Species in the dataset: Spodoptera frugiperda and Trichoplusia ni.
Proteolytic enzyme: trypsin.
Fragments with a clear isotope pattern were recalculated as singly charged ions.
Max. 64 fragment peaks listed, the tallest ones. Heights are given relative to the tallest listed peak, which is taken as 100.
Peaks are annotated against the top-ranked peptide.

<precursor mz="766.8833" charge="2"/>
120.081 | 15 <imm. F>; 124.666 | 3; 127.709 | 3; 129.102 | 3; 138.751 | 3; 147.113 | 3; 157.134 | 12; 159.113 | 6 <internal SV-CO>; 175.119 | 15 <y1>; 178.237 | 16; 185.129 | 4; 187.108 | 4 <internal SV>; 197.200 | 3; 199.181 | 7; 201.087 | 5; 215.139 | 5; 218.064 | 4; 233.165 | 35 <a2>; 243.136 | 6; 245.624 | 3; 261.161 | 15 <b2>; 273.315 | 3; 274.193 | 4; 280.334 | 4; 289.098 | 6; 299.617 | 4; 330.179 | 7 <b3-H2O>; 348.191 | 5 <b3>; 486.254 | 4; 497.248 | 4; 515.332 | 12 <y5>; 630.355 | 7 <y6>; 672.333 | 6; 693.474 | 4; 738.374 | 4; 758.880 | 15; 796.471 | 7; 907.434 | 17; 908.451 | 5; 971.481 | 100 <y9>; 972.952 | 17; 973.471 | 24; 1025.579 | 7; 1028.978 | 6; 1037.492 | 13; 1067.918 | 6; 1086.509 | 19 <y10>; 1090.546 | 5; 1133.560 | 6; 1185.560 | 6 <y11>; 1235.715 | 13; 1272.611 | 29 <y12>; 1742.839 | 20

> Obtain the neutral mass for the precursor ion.
In daltons, 1531.752, from (m/z − 1.00728) × 2.

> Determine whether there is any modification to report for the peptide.
No, none to report.

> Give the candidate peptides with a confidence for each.
FISVDPEDDAVVAR, probability 0.99

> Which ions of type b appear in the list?
b2 and b3.

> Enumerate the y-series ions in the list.
y1, y5, y6, y9, y10, y11 and y12.

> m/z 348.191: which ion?
Assignment for m/z 348.191: b3, i.e. the first 3 residues (FIS), charge 1+.

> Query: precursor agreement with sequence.
The calculated value is m/z 766.8832, and the resulting error is +0.1 ppm.